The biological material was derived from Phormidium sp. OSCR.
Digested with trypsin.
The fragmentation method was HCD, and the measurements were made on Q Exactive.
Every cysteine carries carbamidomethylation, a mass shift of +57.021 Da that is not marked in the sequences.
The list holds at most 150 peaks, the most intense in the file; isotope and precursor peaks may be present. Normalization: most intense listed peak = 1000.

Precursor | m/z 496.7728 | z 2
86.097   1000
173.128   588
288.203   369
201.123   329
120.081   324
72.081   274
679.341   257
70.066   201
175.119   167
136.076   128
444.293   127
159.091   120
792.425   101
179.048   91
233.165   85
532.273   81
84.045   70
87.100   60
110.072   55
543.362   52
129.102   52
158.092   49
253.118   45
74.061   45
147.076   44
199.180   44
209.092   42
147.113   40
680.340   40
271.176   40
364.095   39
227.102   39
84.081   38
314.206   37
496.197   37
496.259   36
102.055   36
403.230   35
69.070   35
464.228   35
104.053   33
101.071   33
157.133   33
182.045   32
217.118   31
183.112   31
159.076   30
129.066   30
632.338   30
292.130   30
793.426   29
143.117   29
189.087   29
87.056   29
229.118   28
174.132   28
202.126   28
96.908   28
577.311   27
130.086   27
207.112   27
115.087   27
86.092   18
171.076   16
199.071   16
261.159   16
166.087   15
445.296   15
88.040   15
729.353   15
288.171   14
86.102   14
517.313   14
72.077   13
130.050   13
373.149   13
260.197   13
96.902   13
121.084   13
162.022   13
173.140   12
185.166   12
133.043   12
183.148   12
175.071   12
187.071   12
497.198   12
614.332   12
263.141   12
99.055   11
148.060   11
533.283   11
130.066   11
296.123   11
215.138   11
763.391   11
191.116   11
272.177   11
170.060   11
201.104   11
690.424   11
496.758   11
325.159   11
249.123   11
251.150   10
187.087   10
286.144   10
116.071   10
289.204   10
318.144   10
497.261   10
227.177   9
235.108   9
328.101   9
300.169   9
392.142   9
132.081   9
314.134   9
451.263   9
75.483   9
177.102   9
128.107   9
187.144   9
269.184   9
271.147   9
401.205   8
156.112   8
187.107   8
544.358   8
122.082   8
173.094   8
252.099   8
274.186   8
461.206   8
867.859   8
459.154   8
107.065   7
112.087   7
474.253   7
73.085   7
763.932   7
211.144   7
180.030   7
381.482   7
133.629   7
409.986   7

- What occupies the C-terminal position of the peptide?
  It is arginine (R).

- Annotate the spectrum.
  84.045 [imm E-H2O] | 86.097 [imm L/I] | 87.100 [imm L/I 13C] | 88.040 [imm D] | 102.055 [imm E] | 112.087 [imm R-NH3] | 120.081 [imm F] | 121.084 [imm F 13C] | 158.092 [y1-NH3] | 173.128 [a2] | 174.132 [a2 13C] | 175.119 [y1] | 183.112 [b2-H2O] | 199.180 [int LI-CO] | 201.123 [b2] | 202.126 [b2 13C] | 227.177 [int LI] | 229.118 [int DI] | 233.165 [int IF-CO] | 261.159 [int IF] | 271.176 [y2-NH3] | 272.177 [y2-NH3 13C] | 288.203 [y2] | 289.204 [y2 13C] | 314.206 [b3] | 392.142 [int FED] | 403.230 [y3] | 532.273 [y4] | 679.341 [y5] | 680.340 [y5 13C] | 792.425 [y6] | 793.426 [y6 13C]

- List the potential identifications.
  SLIFEDIR (almost certain)